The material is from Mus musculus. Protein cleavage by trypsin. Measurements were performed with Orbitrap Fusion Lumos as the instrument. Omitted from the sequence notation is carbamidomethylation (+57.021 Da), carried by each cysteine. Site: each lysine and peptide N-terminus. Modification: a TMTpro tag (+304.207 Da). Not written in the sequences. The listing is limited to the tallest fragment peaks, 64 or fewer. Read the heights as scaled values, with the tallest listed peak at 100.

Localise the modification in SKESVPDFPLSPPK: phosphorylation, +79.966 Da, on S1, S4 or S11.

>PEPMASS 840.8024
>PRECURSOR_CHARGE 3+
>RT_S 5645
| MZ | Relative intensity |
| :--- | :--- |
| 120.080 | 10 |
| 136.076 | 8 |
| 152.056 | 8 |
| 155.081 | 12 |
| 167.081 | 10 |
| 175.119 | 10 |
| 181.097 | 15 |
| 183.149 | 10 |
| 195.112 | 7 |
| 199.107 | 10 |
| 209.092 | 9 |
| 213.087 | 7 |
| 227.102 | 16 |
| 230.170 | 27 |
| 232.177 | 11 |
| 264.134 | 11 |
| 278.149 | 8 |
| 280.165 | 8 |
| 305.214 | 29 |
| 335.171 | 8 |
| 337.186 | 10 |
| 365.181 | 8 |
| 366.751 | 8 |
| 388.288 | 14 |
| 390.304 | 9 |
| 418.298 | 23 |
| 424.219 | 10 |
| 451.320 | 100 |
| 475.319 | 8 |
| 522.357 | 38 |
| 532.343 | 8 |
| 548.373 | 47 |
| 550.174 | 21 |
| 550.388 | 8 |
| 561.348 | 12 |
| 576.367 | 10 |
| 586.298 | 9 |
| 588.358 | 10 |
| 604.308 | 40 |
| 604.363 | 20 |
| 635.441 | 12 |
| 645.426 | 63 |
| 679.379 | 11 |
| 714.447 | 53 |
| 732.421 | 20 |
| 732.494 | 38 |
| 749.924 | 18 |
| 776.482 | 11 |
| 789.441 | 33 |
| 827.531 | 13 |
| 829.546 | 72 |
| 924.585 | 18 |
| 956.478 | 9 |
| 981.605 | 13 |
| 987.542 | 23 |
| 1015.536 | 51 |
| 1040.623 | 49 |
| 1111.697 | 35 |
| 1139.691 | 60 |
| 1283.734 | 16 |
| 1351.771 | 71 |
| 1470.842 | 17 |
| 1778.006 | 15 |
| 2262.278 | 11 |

The residue carrying it is S11: SKESVPDFPLS[+79.9663]PPK. On the basis of b4 at 1040.623, b5 at 1139.691 and b7 at 1351.771, the site that fits is S11, not S4. Fits S11, not S1: b4 at 1040.623, b5 at 1139.691 and b7 at 1351.771.

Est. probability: 99%
What each peak is: y1 +K at 451.320 | y2 +P at 548.373 | y3 +P at 645.426 | b4 at 1040.623 | b5 +V at 1139.691 | b7 +PD at 1351.771 | b8^2 +F at 749.924 | y4-H3PO4 at 714.447 | y5-H3PO4 at 827.531 | y6-H3PO4 at 924.585 | y9-H3PO4 at 1283.734 | b5-H2O^2 at 561.348 | b9-H2O^2 at 789.441 | b11-H3PO4 at 1778.006 | a5 at 1111.697 | int. PP at 195.112 | int. PD at 213.087 | F immonium at 120.080 | intact tag at 305.214